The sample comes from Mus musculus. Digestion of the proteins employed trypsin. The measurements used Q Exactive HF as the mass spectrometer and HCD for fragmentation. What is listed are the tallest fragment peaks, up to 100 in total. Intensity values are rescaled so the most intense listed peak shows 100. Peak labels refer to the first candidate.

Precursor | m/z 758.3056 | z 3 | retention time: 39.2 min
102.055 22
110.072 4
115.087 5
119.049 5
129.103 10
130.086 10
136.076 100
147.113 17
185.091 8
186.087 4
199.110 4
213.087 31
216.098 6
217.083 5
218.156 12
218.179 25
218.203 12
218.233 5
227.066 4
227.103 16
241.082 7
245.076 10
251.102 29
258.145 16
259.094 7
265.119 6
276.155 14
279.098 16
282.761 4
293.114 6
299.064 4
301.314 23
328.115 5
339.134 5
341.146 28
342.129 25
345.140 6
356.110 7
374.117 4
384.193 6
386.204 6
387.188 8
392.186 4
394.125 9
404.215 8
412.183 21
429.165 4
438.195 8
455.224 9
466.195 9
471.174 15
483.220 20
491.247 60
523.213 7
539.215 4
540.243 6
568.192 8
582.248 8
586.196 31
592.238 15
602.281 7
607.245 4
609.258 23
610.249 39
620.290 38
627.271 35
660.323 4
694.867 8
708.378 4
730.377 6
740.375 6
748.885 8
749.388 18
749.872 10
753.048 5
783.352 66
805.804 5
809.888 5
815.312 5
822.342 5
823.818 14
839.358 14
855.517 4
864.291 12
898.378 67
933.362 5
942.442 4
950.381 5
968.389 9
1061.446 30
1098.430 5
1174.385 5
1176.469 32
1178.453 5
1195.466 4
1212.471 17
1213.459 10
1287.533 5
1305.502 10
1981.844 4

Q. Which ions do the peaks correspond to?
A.
* 102.06 = imm. E
* 129.10 = y1-H2O
* 130.09 = y1-NH3
* 136.08 = imm. Y
* 147.11 = y1
* 185.09 = internal-SP
* 186.09 = internal-NA
* 199.11 = a2
* 213.09 = internal-PD
* 216.10 = internal-SQ
* 217.08 = internal-ES
* 227.07 = internal-DE-H2O
* 227.10 = b2
* 241.08 = internal-EE-H2O
* 245.08 = internal-DE
* 251.10 = internal-DY-CO
* 258.15 = y2-H2O
* 259.09 = internal-EE
* 265.12 = internal-YE-CO
* 276.16 = y2
* 279.10 = internal-DY
* 293.11 = internal-YE
* 341.15 = b3
* 342.13 = internal-PDE
* 345.14 = internal-ESQ
* 356.11 = internal-DEE-H2O
* 374.12 = internal-DEE
* 386.20 = y3-H2O
* 387.19 = y3-NH3
* 392.19 = y6^2+
* 394.13 = internal-DYD
* 404.22 = y3
* 412.18 = b4
* 429.17 = internal-SPDE
* 455.22 = a5
* 466.20 = b5-NH3
* 471.17 = internal-PDEE
* 483.22 = b5
* 491.25 = y4
* 523.21 = b6-NH3
* 540.24 = b6
* 586.20 = internal-PDEED
* 602.28 = y5-H2O
* 609.26 = b7-H2O
* 610.25 = b7-NH3
* 620.29 = y5
* 627.27 = b7
* 783.35 = y6
* 815.31 = y13-NH3^2+
* 823.82 = y13^2+
* 839.36 = b9
* 898.38 = y7
* 950.38 = b10-H2O
* 968.39 = b10
* 1061.45 = y8
* 1176.47 = y9
* 1212.47 = b12
* 1305.50 = y10

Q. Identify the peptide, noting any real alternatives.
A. PENAAGSPDEEDYDYESQEK, probability 99%

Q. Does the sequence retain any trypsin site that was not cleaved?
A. No.